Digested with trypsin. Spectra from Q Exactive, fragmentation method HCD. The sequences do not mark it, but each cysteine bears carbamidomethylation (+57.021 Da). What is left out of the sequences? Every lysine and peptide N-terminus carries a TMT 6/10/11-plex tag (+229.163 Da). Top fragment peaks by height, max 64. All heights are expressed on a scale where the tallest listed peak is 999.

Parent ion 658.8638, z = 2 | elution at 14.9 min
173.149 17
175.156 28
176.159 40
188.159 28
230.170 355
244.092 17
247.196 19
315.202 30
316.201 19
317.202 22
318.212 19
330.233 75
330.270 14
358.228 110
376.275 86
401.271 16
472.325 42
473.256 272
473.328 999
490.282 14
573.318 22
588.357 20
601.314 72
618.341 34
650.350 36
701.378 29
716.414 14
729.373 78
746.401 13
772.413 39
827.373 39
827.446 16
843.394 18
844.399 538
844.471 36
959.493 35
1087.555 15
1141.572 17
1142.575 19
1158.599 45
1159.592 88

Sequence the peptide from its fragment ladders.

The precursor ion at m/z 658.8638 carries charge 2+, so its neutral mass is 1315.713 Da.

In the y series, reading runs from the C-terminus and begins at water plus a proton (19.018):
y1 376.275: +357.257 = K(+229.16)
y2 473.328: +97.053 = P
y3 588.357: +115.029 = D
y4 716.414: +128.057 = Q
y5 844.471: +128.057 = Q
y6 959.493: +115.022 = D
Beyond the last y ion, up to the whole peptide (MH+): 357.23 = Q with the terminal +229.16

b series, N-terminal end first, starting from the mass of a proton (1.007):
b1 358.228: +357.221 = Q with the terminal +229.16
b2 473.256: +115.028 = D
b3 601.314: +128.058 = Q
b4 729.373: +128.059 = Q
b5 844.399: +115.026 = D
Subtract the last b ion from the whole peptide (MH+, less water): 454.31 = a gap consistent with K(+229.16) + P

Peptide matched to the spectrum: QDQQDPK, computed mass 1315.714 Da.

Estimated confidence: very strong
Marked peaks:
230.170	cleaved tag
244.092	internal DQ
330.233	a1+
358.228	b1+
376.275	y1+
473.256	b2+
473.328	y2+
573.318	a3+
588.357	y3+
601.314	b3+
650.350	precursor-NH3++
701.378	a4+
716.414	y4+
729.373	b4+
827.373	b5-NH3+
827.446	y5-NH3+
844.399	b5+
844.471	y5+
959.493	y6+